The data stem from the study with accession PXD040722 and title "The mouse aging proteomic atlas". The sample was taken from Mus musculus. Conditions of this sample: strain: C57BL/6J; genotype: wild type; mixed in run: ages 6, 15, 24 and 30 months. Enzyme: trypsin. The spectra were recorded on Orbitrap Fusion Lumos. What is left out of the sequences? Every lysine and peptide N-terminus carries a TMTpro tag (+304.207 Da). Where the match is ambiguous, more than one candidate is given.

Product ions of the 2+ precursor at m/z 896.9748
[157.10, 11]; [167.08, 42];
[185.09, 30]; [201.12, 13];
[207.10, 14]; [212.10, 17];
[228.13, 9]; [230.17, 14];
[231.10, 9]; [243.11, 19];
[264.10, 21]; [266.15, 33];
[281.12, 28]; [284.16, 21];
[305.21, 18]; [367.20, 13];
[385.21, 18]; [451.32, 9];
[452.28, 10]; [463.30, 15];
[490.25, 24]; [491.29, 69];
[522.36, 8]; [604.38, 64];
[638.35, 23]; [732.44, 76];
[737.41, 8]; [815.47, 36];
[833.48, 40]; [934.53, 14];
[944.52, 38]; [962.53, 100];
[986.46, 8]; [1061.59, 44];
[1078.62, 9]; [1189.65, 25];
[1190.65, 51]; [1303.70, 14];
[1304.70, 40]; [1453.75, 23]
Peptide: WLQTEVQNPSVTS
Probability: 99%
PTMs: only the fixed ones; Calculated monoisotopic mass: 1791.9328 Da; Precursor mass error: +1.3 ppm; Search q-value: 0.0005; Protein match: Bifunctional epoxide hydrolase 2 (Ephx2, P34914); Organism: Mus musculus; Residues the ladder does not order: P9-V11, T12-S13
Interpreted peaks:
157.10,internal-PS-CO
167.08,internal-PS-H2O
185.09,internal-PS
201.12,internal-VT
207.10,y2
212.10,internal-NP
228.13,internal-VQ
231.10,internal-TE
243.11,internal-QN
266.15,internal-PSV-H2O
284.16,internal-PSV
305.21,whole tag
385.21,internal-PSVT
463.30,a1
490.25,y5
491.29,b1
604.38,b2
732.44,b3
815.47,b4-H2O
833.48,b4
934.53,a5
944.52,b5-H2O
962.53,b5
1061.59,b6
1189.65,b7
1303.70,b8